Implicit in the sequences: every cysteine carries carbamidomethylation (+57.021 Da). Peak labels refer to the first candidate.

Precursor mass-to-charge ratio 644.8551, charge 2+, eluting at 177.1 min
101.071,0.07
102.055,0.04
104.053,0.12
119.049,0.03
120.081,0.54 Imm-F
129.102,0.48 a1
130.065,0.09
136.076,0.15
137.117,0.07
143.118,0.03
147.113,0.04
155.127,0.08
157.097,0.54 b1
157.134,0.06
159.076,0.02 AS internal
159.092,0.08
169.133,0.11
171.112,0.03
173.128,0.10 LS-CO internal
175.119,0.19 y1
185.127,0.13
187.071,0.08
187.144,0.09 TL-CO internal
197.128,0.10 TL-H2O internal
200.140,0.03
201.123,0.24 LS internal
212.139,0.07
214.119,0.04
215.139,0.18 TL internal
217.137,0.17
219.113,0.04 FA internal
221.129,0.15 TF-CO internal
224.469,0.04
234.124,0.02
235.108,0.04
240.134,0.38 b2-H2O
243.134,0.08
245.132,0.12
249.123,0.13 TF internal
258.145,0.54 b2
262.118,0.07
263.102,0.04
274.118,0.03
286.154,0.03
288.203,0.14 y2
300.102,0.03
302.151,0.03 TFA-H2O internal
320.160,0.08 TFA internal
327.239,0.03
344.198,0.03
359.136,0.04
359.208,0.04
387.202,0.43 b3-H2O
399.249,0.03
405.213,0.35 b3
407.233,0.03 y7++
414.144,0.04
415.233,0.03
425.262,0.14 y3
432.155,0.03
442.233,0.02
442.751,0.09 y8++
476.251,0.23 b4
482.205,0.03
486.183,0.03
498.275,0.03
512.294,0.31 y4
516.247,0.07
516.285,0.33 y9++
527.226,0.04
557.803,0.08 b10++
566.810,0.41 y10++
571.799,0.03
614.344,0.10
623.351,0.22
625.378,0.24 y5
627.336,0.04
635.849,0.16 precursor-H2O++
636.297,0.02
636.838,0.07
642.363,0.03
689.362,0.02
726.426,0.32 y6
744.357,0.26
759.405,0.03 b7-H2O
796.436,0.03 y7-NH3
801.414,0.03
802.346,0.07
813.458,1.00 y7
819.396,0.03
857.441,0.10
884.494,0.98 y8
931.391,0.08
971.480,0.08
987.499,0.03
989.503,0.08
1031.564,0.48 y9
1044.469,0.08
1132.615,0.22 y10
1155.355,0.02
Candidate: (carb)-LTFASTLSHLR
Confidence: almost certain, 99%
Mods: carbamylation on the N-terminus
Protein: DNA-directed RNA polymerase II subunit RPB2 (POLR2B, P30876)
Position in protein: 473-483
Observed mass: 1287.696 Da
Order taken from the database: none

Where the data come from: Species: Homo sapiens. Sample details: material: cells; strain: 143B.TK- and its rho0 derivative (mixed); method: SILAC labelling, Q Exactive; silac mix: rho0 cells versus parental 143B.TK- cells. The digest was prepared with trypsin. The method of fragmentation was HCD.